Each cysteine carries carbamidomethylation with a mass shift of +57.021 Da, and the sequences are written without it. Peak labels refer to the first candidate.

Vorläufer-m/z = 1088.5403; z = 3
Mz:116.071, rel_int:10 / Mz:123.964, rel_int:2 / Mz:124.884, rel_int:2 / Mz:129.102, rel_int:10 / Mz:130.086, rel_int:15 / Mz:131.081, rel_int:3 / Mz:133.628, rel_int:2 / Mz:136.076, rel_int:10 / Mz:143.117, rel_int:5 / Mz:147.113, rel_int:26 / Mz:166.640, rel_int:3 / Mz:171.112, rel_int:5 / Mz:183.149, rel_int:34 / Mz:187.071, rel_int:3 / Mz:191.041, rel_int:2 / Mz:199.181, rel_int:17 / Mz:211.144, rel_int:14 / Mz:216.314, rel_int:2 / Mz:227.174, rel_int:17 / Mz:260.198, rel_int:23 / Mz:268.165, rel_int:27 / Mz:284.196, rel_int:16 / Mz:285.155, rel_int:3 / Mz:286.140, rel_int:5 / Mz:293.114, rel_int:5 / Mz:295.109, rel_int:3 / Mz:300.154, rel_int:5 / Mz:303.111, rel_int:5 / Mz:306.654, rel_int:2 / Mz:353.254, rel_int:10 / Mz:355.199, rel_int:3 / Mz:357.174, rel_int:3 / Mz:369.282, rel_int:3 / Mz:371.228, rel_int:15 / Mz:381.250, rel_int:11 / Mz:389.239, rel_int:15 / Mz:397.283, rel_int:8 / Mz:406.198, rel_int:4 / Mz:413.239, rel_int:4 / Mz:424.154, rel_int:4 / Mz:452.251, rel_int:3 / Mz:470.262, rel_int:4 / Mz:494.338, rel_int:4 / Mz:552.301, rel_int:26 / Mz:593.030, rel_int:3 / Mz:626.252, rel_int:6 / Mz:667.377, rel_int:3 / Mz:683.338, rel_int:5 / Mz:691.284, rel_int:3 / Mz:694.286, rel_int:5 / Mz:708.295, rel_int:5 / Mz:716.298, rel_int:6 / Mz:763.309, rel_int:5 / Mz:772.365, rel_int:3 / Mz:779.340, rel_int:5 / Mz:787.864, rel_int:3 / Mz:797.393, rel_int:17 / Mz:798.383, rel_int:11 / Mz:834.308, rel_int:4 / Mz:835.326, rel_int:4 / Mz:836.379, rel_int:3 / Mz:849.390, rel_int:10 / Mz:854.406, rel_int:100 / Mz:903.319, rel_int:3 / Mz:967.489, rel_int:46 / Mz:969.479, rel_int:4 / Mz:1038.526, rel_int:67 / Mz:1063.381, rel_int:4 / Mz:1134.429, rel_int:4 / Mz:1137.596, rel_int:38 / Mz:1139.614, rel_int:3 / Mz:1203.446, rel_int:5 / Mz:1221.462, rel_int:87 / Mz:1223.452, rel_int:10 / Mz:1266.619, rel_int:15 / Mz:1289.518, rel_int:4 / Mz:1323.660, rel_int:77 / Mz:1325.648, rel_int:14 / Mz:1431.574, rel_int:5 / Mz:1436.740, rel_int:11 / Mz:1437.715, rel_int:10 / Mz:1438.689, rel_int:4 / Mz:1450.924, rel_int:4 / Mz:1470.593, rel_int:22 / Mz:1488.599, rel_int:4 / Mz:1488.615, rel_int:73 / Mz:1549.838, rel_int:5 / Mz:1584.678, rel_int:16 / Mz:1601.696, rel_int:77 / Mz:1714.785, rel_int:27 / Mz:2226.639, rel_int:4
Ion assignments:
y1 +K	147.113
y2 +L	260.198
y3 +E	389.239
y4 +Y	552.301
y5 +M	683.338
y6 +N	797.393
y7 +G	854.406
y8 +L	967.489
y9 +A	1038.526
y10 +V	1137.596
y12 +GE	1323.660
y13 +L	1436.740
y14 +L	1549.838
b7	834.308
b11	1221.462
b13 +PI	1431.574
b13++	716.298
b14 +G	1488.615
b15 +L	1601.696
b16 +I	1714.785
y1-H2O	129.102
y1-NH3	130.086
y3-H2O	371.228
b11-H2O	1203.446
b14-H2O	1470.593
b15-NH3	1584.678
b16-NH3++	849.390
a2	131.081
internal IG-CO	143.117
internal IG	171.112
internal PI-CO	183.149
internal GE	187.071
internal LI-CO	199.181
internal PI	211.144
internal LI	227.174
internal PIG	268.165
internal IGL	284.196
internal LGN	285.155
internal GEV	286.140
internal YE	293.114
internal MY	295.109
internal LGE	300.154
internal GNM	303.111
internal GEVA	357.174
internal PIGL	381.250
internal IGLI	397.283
internal YEL	406.198
internal LLGE	413.239
internal MYE	424.154
immonium Y	136.076
Top candidate: SANYCHTSQGDPIGLILLGEVALGNMYELK
How sure: very high, 99%
PTMs: only the fixed ones
Mass error: -0.4 ppm
Intensity explained: 84%
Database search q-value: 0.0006
Observed mass: 3262.599 Da
Residues whose order the peaks leave open: S1-T7, S8-D11, P12-I13, G19-E20

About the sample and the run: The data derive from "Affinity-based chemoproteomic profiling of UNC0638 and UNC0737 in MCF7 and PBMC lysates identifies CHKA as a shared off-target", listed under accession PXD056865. Sample from Homo sapiens. Proteolytic enzyme: trypsin. Recorded on Q Exactive. Fragment peaks have been charge-reduced to 1+ wherever their charge could be determined.